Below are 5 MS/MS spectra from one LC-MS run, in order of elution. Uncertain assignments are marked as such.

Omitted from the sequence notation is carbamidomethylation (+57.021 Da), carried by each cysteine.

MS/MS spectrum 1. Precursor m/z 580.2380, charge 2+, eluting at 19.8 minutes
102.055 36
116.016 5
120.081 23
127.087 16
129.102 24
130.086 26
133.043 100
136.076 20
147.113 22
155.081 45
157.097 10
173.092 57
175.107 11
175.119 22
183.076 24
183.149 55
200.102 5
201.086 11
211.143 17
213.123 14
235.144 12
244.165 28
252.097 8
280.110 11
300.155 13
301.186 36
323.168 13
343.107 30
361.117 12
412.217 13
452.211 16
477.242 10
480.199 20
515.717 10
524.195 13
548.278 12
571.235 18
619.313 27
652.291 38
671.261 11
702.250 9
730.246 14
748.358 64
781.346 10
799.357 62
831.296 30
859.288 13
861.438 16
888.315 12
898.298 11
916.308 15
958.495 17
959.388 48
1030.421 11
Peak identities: {"147.113": "y1", "244.165": "y2", "301.186": "y3", "452.211": "y4", "652.291": "y6", "799.357": "y7", "959.388": "y8", "480.199": "y8^2", "1030.421": "y9", "515.717": "y9^2", "201.086": "b2", "361.117": "b3", "859.288": "b7", "916.308": "b8", "129.102": "y1-H2O", "130.086": "y1-NH3", "781.346": "y7-H2O", "183.076": "b2-H2O", "343.107": "b3-H2O", "898.298": "b8-H2O", "102.055": "a1", "173.092": "a2", "831.296": "a7", "888.315": "a8", "571.235": "precursor-H2O^2", "127.087": "GP-CO internal", "155.081": "GP internal", "120.081": "imm(F)", "133.043": "imm(C(cam))"}
Best match: EACFAEEGPK with a sodium ion in place of a proton (+21.982 Da) (unlocalised)
ID confidence: 90%
Competing matches: nothing close
Organism: Equus caballus

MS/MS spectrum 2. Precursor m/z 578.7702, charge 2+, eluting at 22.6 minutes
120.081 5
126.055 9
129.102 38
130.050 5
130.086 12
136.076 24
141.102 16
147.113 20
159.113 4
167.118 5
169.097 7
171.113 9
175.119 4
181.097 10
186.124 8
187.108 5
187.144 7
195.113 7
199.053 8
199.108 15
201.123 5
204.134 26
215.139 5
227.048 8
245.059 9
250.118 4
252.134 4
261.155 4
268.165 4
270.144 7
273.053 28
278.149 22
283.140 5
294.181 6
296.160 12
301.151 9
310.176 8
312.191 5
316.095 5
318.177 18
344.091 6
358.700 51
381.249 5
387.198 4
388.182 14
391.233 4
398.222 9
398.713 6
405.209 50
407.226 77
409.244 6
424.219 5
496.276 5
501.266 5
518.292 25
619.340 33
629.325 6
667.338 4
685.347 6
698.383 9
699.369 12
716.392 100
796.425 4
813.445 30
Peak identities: no ion series assigned
Best match: unassigned

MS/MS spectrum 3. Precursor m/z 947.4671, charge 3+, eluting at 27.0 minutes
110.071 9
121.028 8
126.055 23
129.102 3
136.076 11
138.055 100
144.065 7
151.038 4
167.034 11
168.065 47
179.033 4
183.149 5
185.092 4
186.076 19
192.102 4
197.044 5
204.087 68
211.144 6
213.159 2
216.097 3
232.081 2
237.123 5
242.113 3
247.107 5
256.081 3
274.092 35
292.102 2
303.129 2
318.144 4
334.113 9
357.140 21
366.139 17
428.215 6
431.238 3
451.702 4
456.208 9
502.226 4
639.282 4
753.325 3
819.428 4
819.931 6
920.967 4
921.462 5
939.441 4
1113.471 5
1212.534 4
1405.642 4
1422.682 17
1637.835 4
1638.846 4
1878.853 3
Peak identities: {"502.226": "y5", "639.282": "y6", "753.325": "y7", "1113.471": "y10", "1212.534": "y11", "1422.682": "y13", "939.441": "y18^2", "129.102": "y1-H2O", "1405.642": "y13-NH3", "247.107": "b2-H2O", "318.144": "b3-H2O", "237.123": "a2", "110.071": "imm(H)", "136.076": "imm(Y)"}
Best match: YTASSQVLLPSGDVPLVCTVNHSN(-17.03)GNK
ID confidence: 20%
Competing matches: YTASSQVLLPSGDVPLVCTVNHSNGN(-17.03)K (20%); another sequence or form (60%)

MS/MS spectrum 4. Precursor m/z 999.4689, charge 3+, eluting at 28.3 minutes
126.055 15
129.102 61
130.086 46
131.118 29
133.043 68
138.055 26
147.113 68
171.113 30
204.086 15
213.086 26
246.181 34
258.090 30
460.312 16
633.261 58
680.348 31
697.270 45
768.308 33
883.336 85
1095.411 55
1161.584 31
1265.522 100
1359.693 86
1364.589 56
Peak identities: {"147.113": "y1", "246.181": "y2", "460.312": "y4", "1161.584": "y10", "1359.693": "y12", "680.348": "y12^2", "697.270": "b7", "768.308": "b8", "883.336": "b9", "1095.411": "b11", "1265.522": "b13", "633.261": "b13^2", "1364.589": "b14", "129.102": "y1-H2O", "130.086": "y1-NH3", "171.113": "LG internal", "213.086": "DP internal", "258.090": "CP internal", "133.043": "imm(C(cam))"}
Best match: DAGGCVHADPDLGVLCPTGCQLQDTLVK
ID confidence: 90%
Competing matches: nothing close
Precursor error: +0.4 ppm
Organism: Equus caballus
Termini: one end was not made by the enzyme

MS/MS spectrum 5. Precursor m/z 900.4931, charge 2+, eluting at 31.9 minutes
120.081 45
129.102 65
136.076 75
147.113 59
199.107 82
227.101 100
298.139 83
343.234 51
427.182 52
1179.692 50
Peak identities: {"147.113": "y1", "343.234": "y3", "227.101": "b2", "298.139": "b3", "427.182": "b4", "129.102": "y1-H2O", "199.107": "a2", "136.076": "imm(Y)"}
Best match: PEAELSPASVYSLLPVK
ID confidence: 90%
Competing matches: nothing close
Precursor error: -0.0 ppm
Organism: Equus caballus

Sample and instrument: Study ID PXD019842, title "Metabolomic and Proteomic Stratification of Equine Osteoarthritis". Taxon: Equus caballus. The sample: material: synovial fluid; extract: ProteoMiner depleted. The peptides come from proteins digested with trypsin. Instrument | Q Exactive.